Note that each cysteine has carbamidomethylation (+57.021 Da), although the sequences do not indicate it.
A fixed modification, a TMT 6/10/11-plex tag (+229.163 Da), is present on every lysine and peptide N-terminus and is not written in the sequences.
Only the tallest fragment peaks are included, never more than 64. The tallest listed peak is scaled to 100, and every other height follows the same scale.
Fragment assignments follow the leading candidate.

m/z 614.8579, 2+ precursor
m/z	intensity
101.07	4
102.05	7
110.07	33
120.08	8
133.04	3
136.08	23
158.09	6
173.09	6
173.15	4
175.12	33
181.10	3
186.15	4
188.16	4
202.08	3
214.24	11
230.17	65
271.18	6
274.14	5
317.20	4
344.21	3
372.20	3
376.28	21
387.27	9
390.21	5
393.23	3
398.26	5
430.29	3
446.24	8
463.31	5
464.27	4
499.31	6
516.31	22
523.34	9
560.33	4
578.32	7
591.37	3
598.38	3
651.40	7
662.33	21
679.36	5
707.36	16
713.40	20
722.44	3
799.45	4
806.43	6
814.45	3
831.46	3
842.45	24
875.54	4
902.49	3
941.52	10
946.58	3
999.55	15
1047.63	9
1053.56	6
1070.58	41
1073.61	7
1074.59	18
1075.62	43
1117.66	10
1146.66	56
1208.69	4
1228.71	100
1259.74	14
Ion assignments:
1228.71: precursor+
230.17: tag ion
175.12: y1+
842.45: b6+
516.31: y4+
713.40: b5+
941.52: b7+
387.27: y3+
102.05: imm E
158.09: y1-NH3+
271.18: y2-NH3+
499.31: b3+
398.26: b2+
598.38: b4+
831.46: y7+
814.45: a6+
902.49: y8+
Rank 1: PATVDEVLR
Match probability: 99%
Modifications: only the fixed ones; Chemical formula: C51[13C]4H94N13[15N]O17; Calculated monoisotopic mass: 1227.7026 Da; Precursor mass error: -1.1 ppm; Matched intensity: 40%; Bond coverage: 8 of 8; Source protein: Cornulin (CRNN, Q9UBG3); Protein's organism: Homo sapiens; Neutral mass: 1227.701 Da; Termini: one end was not made by the enzyme

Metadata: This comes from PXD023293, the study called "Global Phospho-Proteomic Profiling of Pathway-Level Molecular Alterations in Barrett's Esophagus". Biological source: Homo sapiens. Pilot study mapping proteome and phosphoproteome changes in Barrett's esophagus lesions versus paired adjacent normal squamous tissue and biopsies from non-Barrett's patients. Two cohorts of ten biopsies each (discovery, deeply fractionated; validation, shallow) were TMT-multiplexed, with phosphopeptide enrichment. The sample: material: esophageal biopsy; multiplexed: Barrett's esophagus, paired adjacent normal and non-Barrett's control biopsies. Digestion of the proteins employed trypsin. Acquired on Q Exactive HF-X. The peak lists were processed by MaxQuant, which moves fragments of known charge to their 1+ m/z.